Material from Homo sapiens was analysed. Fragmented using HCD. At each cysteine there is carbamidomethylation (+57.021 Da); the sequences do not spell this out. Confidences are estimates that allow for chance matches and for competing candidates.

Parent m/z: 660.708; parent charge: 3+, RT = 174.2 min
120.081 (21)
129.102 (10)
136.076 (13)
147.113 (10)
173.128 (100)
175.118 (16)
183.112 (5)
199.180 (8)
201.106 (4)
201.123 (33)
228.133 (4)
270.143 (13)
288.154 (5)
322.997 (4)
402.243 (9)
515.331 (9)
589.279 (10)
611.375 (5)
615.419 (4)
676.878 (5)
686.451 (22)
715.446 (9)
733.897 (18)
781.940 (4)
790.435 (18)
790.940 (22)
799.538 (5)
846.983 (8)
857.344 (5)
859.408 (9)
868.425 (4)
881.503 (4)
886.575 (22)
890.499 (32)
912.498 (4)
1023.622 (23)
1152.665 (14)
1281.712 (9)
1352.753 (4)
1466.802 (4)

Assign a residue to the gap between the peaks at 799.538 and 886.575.
With a residue mass of 87.032, serine (S) matches the gap of 87.037.

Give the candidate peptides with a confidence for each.
SISLLNAEEHSIATLLLR
Estimated confidence: almost certain

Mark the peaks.
y1 at 175.118, y5 at 615.419, y6 at 686.451, y7 at 799.538, y8 at 886.575, y9 at 1023.622, y10 at 1152.665, y11 at 1281.712, y12 at 1352.753, y12(2+) at 676.878, y13 at 1466.802, y13(2+) at 733.897, y15(2+) at 846.983, y16(2+) at 890.499, b2 at 201.123, b3 at 288.154, y14-NH3(2+) at 781.940, y16-H2O(2+) at 881.503, b2-H2O at 183.112, b3-H2O at 270.143, a2 at 173.128, internal LN at 228.133